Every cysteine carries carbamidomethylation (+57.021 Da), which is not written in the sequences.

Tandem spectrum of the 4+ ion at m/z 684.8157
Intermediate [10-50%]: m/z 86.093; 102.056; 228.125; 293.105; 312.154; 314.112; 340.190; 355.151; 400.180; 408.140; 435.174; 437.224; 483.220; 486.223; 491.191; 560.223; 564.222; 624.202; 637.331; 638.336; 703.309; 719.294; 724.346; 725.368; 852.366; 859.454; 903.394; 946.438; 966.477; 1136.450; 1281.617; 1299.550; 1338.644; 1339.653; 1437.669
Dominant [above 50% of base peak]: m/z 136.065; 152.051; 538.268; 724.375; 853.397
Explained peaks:
538.268 y4+
637.331 y5+
724.375 y6+
853.397 y7+
966.477 y8+
1338.644 y11+
1437.669 y12+
408.140 b3+
1299.550 b11+
719.294 b6-H2O+
400.180 int NLGD
486.223 int EDQI
102.056 imm. E
Putative peptide: YEDESLNLGDYVEDQIESVTFDR
Match confidence: 0.90
Molecular formula: C118H174N28O47
Mass error: +9.2 ppm
Bonds covered: 8 of 22
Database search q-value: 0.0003
Source protein: Transcription termination/antitermination protein NusA (nusA, P0AFF8)
Location: 82-104
Protein's organism: Escherichia coli
Residues the ladder does not order: Y1-D3, E4-Y11, E13-Q15, T20-R23

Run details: Taxonomy: Escherichia coli. Sample details: extract: phosphopeptide enrichment. The digest was prepared with trypsin. The data come from TripleTOF 5600.